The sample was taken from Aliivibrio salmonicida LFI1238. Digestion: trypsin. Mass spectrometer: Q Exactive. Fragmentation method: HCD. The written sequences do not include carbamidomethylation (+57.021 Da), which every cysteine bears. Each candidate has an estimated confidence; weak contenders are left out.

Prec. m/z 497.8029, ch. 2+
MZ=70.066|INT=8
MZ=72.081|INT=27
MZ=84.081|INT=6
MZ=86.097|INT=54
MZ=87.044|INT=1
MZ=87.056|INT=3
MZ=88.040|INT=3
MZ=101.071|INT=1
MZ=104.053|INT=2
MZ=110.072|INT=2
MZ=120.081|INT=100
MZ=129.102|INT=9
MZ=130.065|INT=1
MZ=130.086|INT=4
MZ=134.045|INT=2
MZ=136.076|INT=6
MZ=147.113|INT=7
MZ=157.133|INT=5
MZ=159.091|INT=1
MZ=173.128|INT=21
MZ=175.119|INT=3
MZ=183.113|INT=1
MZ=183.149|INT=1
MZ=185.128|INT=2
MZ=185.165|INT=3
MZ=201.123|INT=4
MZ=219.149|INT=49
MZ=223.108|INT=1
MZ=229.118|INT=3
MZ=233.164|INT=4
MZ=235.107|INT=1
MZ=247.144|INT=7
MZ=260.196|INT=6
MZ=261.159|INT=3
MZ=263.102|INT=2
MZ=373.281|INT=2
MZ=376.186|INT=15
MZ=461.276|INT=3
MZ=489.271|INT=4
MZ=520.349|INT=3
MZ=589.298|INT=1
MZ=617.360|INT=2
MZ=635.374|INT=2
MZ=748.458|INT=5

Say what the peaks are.
147.113 [y1 +K]; 260.196 [y2 +I]; 373.281 [y3 +L]; 520.349 [y4 +F]; 635.374 [y5 +D]; 748.458 [y6 +L]; 247.144 [b2 +FV]; 129.102 [y1-H2O]; 130.086 [y1-NH3]; 617.360 [y5-H2O]; 219.149 [a2]; 201.123 [LD-CO internal]; 229.118 [LD internal]; 233.164 [FL-CO internal]; 235.107 [DF-CO internal]; 261.159 [FL internal]; 263.102 [DF internal]; 376.186 [LDF internal]; 489.271 [LDFL internal]; 72.081 [V immonium]; 84.081 [K-NH3 immonium]; 86.097 [L/I immonium]; 88.040 [D immonium]; 120.081 [F immonium]

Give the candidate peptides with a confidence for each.
FVLDFLIK
Estimated confidence: 99%

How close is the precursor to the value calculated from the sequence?
Calculated m/z: 497.8022; error: +1.3 ppm.

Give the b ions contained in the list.
b2.